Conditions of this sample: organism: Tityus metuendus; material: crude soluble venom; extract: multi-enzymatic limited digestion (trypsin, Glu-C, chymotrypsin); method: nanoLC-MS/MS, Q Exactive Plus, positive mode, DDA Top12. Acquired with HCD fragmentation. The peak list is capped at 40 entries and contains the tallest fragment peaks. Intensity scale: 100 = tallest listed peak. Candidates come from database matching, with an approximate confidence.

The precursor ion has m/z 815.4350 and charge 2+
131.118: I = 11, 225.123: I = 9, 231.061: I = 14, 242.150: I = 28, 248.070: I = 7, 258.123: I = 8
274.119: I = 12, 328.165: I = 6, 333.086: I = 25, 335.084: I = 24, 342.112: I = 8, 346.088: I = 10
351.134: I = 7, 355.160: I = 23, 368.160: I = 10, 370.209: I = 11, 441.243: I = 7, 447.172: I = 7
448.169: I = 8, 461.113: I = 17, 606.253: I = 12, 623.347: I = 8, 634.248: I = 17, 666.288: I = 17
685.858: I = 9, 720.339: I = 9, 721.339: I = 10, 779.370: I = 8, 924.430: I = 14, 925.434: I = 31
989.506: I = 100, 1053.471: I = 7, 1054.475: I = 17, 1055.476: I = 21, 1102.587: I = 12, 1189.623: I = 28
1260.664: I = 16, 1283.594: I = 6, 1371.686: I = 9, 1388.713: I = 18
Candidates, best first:
1) LQQASLPLLSNTNCK (confidence 0.99)
Precursor error: -0.1 ppm | Intensity explained: 45% | Bond coverage: 7 of 14 | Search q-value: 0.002 | Neutral mass: 1628.855 Da | Order taken from the database: L1-Q2, P7-L8, S10-K15
Interpreted peaks:
* 989.51 = y9
* 242.15 = b2
* 1189.62 = y11
* 1388.71 = y13
* 666.29 = y6
* 1260.66 = y12
* 1102.59 = y10
* 370.21 = b3
* 1371.69 = y13-NH3
* 685.86 = y13-H2O²⁺
* 225.12 = b2-NH3
* 779.37 = y7
* 623.35 = b6-H2O
* 441.24 = b4